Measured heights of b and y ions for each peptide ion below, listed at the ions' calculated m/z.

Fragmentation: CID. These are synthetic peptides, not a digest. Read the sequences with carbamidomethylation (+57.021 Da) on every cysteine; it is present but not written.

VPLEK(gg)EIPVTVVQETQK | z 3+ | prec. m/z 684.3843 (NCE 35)
197.128	10	b2
275.171	30	y2
310.213	20	b3
341.200	20	b5²⁺
366.698	40	y6²⁺
376.219	90	y3
405.721	20	b6²⁺
416.232	40	y7²⁺
439.255	80	b4
462.263	150	b7²⁺
466.756	100	y8²⁺
505.262	210	y4
510.790	160	b8²⁺
516.290	10	y9²⁺
560.324	519	b9²⁺
564.817	999	y10²⁺
610.848	340	b10²⁺
621.359	80	y11²⁺
633.320	490	y5
660.382	559	b11²⁺
685.880	20	y12²⁺
709.916	130	b12²⁺
732.389	929	y6
773.946	230	b13²⁺
810.436	80	b6
831.457	320	y7
838.467	100	b14²⁺
871.470	10	y14²⁺
888.991	60	b15²⁺
923.520	719	b7
928.012	60	y15²⁺
932.505	589	y8
953.020	230	b16²⁺
976.539	30	y16²⁺
1020.572	20	b8
1031.573	80	y9
1119.641	100	b9
1128.626	180	y10
1220.688	40	b10
1319.757	30	b11

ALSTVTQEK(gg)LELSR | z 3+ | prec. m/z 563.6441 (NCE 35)
185.128	40	b2
262.151	20	y2
272.160	10	b3
375.235	40	y3
430.253	30	y6²⁺
472.277	20	b5
494.775	20	y7²⁺
504.278	50	y4
536.785	40	b9²⁺
593.327	10	b10²⁺
609.328	110	y9²⁺
617.362	60	y5
657.849	20	b11²⁺
658.862	50	y10²⁺
709.386	60	y11²⁺
714.391	10	b12²⁺
752.902	999	y12²⁺

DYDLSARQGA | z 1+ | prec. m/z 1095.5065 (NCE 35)
394.124	20	b3
502.273	20	y5
589.305	30	y6
702.389	919	y7
817.416	50	y8
821.379	120	b7
949.437	30	b8
980.480	999	y9
1006.459	60	b9

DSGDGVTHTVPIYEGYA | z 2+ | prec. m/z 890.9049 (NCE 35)
310.140	20	y3
439.182	40	y4
485.217	40	b10²⁺
531.205	10	b6
602.246	130	y5
671.817	30	b13²⁺
715.330	20	y6
736.339	120	b14²⁺
764.849	310	b15²⁺
769.311	10	b8
789.875	30	y15²⁺
812.383	929	y7
833.391	20	y16²⁺
846.381	959	b16²⁺
870.359	20	b9
911.451	10	y8
969.427	999	b10
1066.480	20	b11
1149.557	10	y10
1179.564	340	b12
1250.605	30	y11
1342.627	190	b13
1471.670	120	b14
1528.691	70	b15

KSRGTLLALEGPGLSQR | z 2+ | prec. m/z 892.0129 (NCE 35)
372.235	60	b3
390.210	20	y3
503.294	10	y4
560.315	20	y5
627.364	20	y12²⁺
640.870	30	b13²⁺
643.389	30	b6
657.368	90	y6
697.412	130	b14²⁺
714.389	999	y7
740.928	20	b15²⁺
756.473	70	b7
784.449	180	y15²⁺
804.957	30	b16²⁺
827.510	170	b8
843.432	110	y8
940.594	100	b9
956.516	130	y9
1027.553	180	y10
1069.636	829	b10
1126.658	100	b11
1140.637	110	y11
1253.721	60	y12
1280.732	20	b13
1354.769	50	y13
1393.816	60	b14
1411.790	270	y14
1480.848	20	b15
1608.907	90	b16

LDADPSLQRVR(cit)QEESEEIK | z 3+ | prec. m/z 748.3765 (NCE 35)
229.118	30	b2
300.155	20	b3
415.182	130	b4
498.759	20	b9²⁺
574.775	10	y9²⁺
605.314	30	y5
624.309	10	y10²⁺
626.836	30	b11²⁺
690.865	30	b12²⁺
702.360	40	y11²⁺
712.351	40	b7
734.357	300	y6
766.389	50	y12²⁺
822.931	20	y13²⁺
840.410	10	b8
863.399	30	y7
866.447	60	y14²⁺
914.974	999	y15²⁺
972.487	90	y16²⁺
991.458	40	y8
992.466	60	b17²⁺
1008.006	350	y17²⁺
1049.008	30	b18²⁺
1065.519	70	y18²⁺
1095.579	10	b10
1148.543	10	y9

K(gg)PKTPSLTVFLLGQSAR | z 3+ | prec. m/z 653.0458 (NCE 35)
246.156	60	y2
333.188	80	y3
340.198	20	b2
372.722	60	y7²⁺
377.216	160	b6²⁺
433.758	20	b7²⁺
446.256	40	y8²⁺
461.247	210	y4
484.282	30	b8²⁺
495.790	20	y9²⁺
518.268	929	y5
533.816	290	b9²⁺
546.314	10	y10²⁺
569.341	40	b4
602.856	20	y11²⁺
607.351	190	b10²⁺
631.352	320	y6
663.893	400	b11²⁺
666.393	10	b5
694.898	30	y13²⁺
720.435	999	b12²⁺
744.436	120	y7
745.422	40	y14²⁺
748.945	230	b13²⁺
753.425	30	b6
809.470	30	y15²⁺
812.975	280	b14²⁺
856.491	280	b15²⁺
857.996	40	y16²⁺
866.509	150	b7
891.505	190	y8
967.557	10	b8
1066.625	30	b9

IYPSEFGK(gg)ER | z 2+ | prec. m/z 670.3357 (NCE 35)
277.155	20	b2
532.262	999	y8²⁺
590.282	10	b5
603.321	20	y4
613.794	50	y9²⁺
737.350	10	b6
750.389	30	y5
879.432	10	y6
966.464	10	y7
1063.517	110	y8

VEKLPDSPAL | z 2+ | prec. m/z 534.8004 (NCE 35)
203.139	56	y2
229.118	270	b2
300.192	270	y3
357.213	292	b3
385.208	146	b7²⁺
387.224	180	y4
420.745	45	y8²⁺
433.735	90	b8²⁺
469.253	730	b9²⁺
470.297	887	b4
485.266	45	y9²⁺
502.251	79	y5
567.350	56	b5
599.304	909	y6
682.377	79	b6
712.388	471	y7
769.409	270	b7
840.483	999	y8
866.462	22	b8
937.499	112	b9
969.525	112	y9

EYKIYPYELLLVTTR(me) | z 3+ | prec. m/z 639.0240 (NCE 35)
189.135	20	y1
290.182	180	y2
302.195	20	y5²⁺
349.181	10	b5²⁺
358.737	10	y6²⁺
391.230	420	y3
415.279	30	y7²⁺
421.208	20	b3
479.800	10	y8²⁺
490.298	779	y4
534.292	30	b4
543.761	50	b8²⁺
561.332	10	y9²⁺
600.303	260	b9²⁺
603.382	500	y5
609.858	30	y10²⁺
656.845	549	b10²⁺
691.390	20	y11²⁺
697.356	80	b5
713.387	999	b11²⁺
716.466	90	y6
762.921	709	b12²⁺
813.445	200	b13²⁺
829.551	30	y7
863.969	70	b14²⁺
957.472	10	b7
958.593	20	y8
1086.514	30	b8
1199.598	60	b9
1312.682	30	b10

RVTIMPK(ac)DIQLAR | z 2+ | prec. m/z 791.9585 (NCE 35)
357.224	20	b3
470.309	40	b4
487.299	20	y4
491.788	20	y8²⁺
557.308	30	y9²⁺
600.383	949	y5
601.349	430	b5
612.842	20	b10²⁺
613.850	30	y10²⁺
664.374	10	y11²⁺
669.384	20	b11²⁺
698.402	30	b6
704.903	10	b12²⁺
715.410	40	y6
868.507	50	b7
885.515	30	y7
982.568	150	y8
983.534	999	b8
1096.618	60	b9
1113.609	50	y9
1224.677	50	b10
1226.693	30	y10
1327.740	40	y11
1337.761	30	b11
1408.798	90	b12
1426.809	60	y12

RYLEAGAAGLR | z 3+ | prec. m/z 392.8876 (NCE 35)
175.119	40	y1
208.634	50	y4²⁺
244.153	50	y5²⁺
272.664	90	y6²⁺
281.653	10	b4²⁺
288.203	90	y2
308.182	60	y7²⁺
317.171	50	b5²⁺
345.224	539	y3
372.704	60	y8²⁺
381.201	490	b7²⁺
416.262	999	y4
433.256	20	b3
445.230	90	b9²⁺
487.299	60	y5
501.772	30	b10²⁺
510.777	430	y10²⁺
544.320	70	y6
562.298	70	b4
615.357	20	y7
633.336	70	b5
690.357	70	b6
761.394	80	b7

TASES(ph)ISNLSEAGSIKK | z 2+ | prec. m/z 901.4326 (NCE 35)
260.124	30	b3
275.208	100	y2
388.292	140	y3
389.167	60	b4
410.232	30	y8²⁺
475.324	80	y4
532.345	270	y5
567.312	70	y11²⁺
603.382	729	y6
623.854	200	y12²⁺
669.249	20	b6
707.353	90	y13²⁺
732.425	230	y7
756.281	90	b7
771.874	430	y14²⁺
815.390	839	y15²⁺
819.457	909	y8
828.380	70	b16²⁺
850.909	100	y16²⁺
870.324	90	b8
932.541	280	y9
983.408	140	b9
1046.584	340	y10
1070.440	50	b10
1133.616	999	y11
1199.483	70	b11
1246.700	380	y12
1270.520	60	b12
1327.541	60	b13
1413.698	80	y13
1527.657	10	b15
1542.741	10	y14
1655.752	20	b16

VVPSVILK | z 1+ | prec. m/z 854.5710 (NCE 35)
373.281	90	y3
383.229	20	b4
472.349	20	y4
482.297	90	b5
559.381	10	y5
595.381	220	b6
656.434	999	y6
708.465	120	b7
755.503	20	y7